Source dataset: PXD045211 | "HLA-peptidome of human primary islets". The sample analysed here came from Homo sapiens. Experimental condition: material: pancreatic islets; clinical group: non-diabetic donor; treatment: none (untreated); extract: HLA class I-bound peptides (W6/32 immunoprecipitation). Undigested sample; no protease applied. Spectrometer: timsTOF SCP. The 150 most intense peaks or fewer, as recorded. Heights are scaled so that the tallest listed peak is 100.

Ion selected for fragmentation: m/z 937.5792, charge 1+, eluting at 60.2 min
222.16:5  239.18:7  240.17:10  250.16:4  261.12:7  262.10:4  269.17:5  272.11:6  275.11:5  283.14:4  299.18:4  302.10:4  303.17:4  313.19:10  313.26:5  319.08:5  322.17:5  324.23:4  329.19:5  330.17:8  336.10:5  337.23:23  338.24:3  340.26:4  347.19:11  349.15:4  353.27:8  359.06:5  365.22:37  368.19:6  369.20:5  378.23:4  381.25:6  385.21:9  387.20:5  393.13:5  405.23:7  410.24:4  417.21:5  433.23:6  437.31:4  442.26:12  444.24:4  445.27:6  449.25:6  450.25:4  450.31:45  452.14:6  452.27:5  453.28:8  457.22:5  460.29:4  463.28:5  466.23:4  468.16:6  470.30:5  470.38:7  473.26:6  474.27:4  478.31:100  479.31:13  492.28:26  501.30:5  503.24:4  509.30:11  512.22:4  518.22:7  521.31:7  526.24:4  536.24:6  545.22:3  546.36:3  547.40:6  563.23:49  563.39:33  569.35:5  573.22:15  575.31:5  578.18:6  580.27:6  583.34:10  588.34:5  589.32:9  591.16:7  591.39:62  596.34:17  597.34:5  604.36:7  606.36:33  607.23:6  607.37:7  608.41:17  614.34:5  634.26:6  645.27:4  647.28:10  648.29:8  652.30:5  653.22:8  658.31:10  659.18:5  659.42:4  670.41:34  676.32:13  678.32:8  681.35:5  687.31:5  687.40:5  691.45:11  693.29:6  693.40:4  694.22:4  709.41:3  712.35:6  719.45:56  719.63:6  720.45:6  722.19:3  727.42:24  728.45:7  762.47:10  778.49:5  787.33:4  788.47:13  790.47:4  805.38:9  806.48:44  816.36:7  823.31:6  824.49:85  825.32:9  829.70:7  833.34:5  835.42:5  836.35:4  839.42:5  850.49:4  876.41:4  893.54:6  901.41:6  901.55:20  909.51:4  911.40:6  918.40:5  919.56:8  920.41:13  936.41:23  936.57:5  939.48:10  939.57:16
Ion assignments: 347.19 -> y3, 460.29 -> y4, 670.41 -> y6, 727.42 -> y7, 824.49 -> y8, 365.22 -> b4, 478.31 -> b5, 591.39 -> b6, 719.45 -> b7, 806.48 -> b8, 442.26 -> y4-H2O, 709.41 -> y7-H2O, 788.47 -> b8-H2O, 240.17 -> a3, 337.23 -> a4, 450.31 -> a5, 563.39 -> a6, 691.45 -> a7, 778.49 -> a8, 919.56 -> prec-H2O, 324.23 -> int(PIL), 381.25 -> int(GPIL), 606.36 -> int(PGPILQ), 479.31 -> b5 13C, 607.37 -> int(PGPILQ) 13C, 720.45 -> b7 13C
Top candidate: LPGPILQSI
Match probability: 99%
Lower-ranked matches: none in contention
PTMs: none
Matched intensity: 44%
Cleavages seen: 8 of 8
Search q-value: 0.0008
Protein: Leucine-rich repeat-containing protein 41 (LRRC41, Q15345)
Precursor neutral mass: 936.572 Da
Order taken from the database: none